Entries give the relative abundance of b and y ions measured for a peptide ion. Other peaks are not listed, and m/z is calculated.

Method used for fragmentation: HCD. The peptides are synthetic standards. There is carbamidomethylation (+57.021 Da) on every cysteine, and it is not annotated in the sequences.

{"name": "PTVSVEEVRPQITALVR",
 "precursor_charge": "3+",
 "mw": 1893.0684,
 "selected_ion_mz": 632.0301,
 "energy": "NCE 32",
 "mz": [175.119,199.108,298.176,385.208,576.864,613.319,641.385,705.907,742.362,755.441,798.957,841.430,848.491,897.552,899.015],
 "intensity": [0.187,0.355,0.062,0.045,0.146,0.044,0.100,0.381,0.109,0.205,1.000,0.044,0.887,0.070,0.608],
 "annotation": ["y1","b2","b3","b4","y10(2+)","b6","y11(2+)","y12(2+)","b7","y13(2+)","y14(2+)","b8","y15(2+)","y8","y16(2+)"]}

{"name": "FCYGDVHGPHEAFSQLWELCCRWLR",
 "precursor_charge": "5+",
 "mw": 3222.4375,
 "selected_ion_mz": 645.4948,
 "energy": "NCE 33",
 "mz": [175.119,288.203,308.106,395.711,433.845,457.524,460.222,471.170,474.282,475.726,532.268,585.743,596.789,642.315,643.218,650.264,685.783,689.829,746.371,759.317,782.374,802.833,810.400,853.916,866.862,879.345,918.432,927.451,962.969,1027.490],
 "intensity": [0.150,0.016,0.225,0.021,0.064,0.075,0.033,0.020,0.030,0.062,0.241,0.029,0.531,0.019,0.030,0.086,0.168,1.000,0.390,0.073,0.027,0.080,0.105,0.128,0.084,0.038,0.037,0.066,0.032,0.026],
 "annotation": ["y1","y2","b2","y5(2+)","b11(3+)","b12(3+)","y9(3+)","b3","y3","y6(2+)","y7(2+)","b10(2+)","y8(2+)","y14(3+)","b5","b11(2+)","b12(2+)","y9(2+)","y10(2+)","b13(2+)","y18(3+)","b14(2+)","y11(2+)","y12(2+)","b15(2+)","b7","y22(3+)","y13(2+)","y14(2+)","y15(2+)"]}

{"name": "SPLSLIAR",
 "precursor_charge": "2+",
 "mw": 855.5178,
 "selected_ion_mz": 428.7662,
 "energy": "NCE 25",
 "mz": [175.119,185.092,236.666,246.156,298.176,336.724,359.240,385.208,385.250,472.324,498.292,559.356,611.376,672.440,682.413,769.493],
 "intensity": [0.039,0.329,0.005,0.061,0.152,0.032,0.178,0.072,0.630,0.270,0.020,1.000,0.009,0.612,0.011,0.027],
 "annotation": ["y1","b2","y4(2+)","y2","b3","y6(2+)","y3","b4","y7(2+)","y4","b5","y5","b6","y6","b7","y7"]}